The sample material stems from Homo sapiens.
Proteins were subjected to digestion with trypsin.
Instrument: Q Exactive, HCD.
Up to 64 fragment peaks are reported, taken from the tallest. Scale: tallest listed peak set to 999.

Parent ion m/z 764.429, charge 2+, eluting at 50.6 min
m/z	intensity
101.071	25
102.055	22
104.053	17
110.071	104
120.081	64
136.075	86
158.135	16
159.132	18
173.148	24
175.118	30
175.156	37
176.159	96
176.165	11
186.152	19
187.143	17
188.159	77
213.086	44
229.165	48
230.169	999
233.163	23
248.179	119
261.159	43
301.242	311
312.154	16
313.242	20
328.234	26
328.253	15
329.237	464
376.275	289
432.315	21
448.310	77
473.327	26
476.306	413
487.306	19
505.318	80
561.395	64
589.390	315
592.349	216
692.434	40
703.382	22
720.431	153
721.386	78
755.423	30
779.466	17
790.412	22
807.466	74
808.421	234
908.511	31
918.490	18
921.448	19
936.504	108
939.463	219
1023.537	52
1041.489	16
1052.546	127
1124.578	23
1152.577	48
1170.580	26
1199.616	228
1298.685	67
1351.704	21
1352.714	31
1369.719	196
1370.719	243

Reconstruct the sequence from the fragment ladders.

Precursor (2+) at m/z 764.429: neutral mass 1526.843 Da.

y ladder as read from the C-terminus, with water plus a proton (19.018) as the base:
y1 376.275: +357.257 = K(+229.16)
y2 505.318: +129.043 = E
y3 592.349: +87.031 = S
y4 721.386: +129.037 = E
y5 808.421: +87.035 = S
y6 939.463: +131.042 = M
y7 1052.546: +113.083 = L/I
y8 1199.616: +147.070 = F
From the final y ion to the full peptide (MH+): 328.23 = V with the terminal +229.16

b series, reading in from the N-terminus, initial value a proton (1.007):
b1 329.237: +328.230 = V with the terminal +229.16
b2 476.306: +147.069 = F
b3 589.390: +113.084 = L/I
b4 720.431: +131.041 = M
b5 807.466: +87.035 = S
b6 936.504: +129.038 = E
b7 1023.537: +87.033 = S
b8 1152.577: +129.040 = E
From: last b ion; to: whole peptide (MH+ - H2O); difference: 357.26 = K(+229.16)

The matched peptide reads [TMT6plex]-VFLMSESEK[TMT6plex] and has a calculated mass of 1526.842 Da. The masses do not tell L from I, so that choice is not read from the ladders.

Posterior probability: 0.99
Peak identities:
m/z 102.055: imm. E
m/z 104.053: imm. M
m/z 120.081: imm. F
m/z 230.169: tag ion
m/z 233.163: int(FL-CO)
m/z 261.159: int(FL)
m/z 301.242: a1
m/z 329.237: b1
m/z 376.275: y1
m/z 448.310: a2
m/z 476.306: b2
m/z 487.306: y2-H2O
m/z 505.318: y2
m/z 561.395: a3
m/z 589.390: b3
m/z 592.349: y3
m/z 692.434: a4
m/z 703.382: y4-H2O
m/z 720.431: b4
m/z 721.386: y4
m/z 755.423: prec-H2O++
m/z 779.466: a5
m/z 790.412: y5-H2O
m/z 807.466: b5
m/z 808.421: y5
m/z 908.511: a6
m/z 918.490: b6-H2O
m/z 921.448: y6-H2O
m/z 936.504: b6
m/z 939.463: y6
m/z 1023.537: b7
m/z 1052.546: y7
m/z 1124.578: a8
m/z 1152.577: b8
m/z 1199.616: y8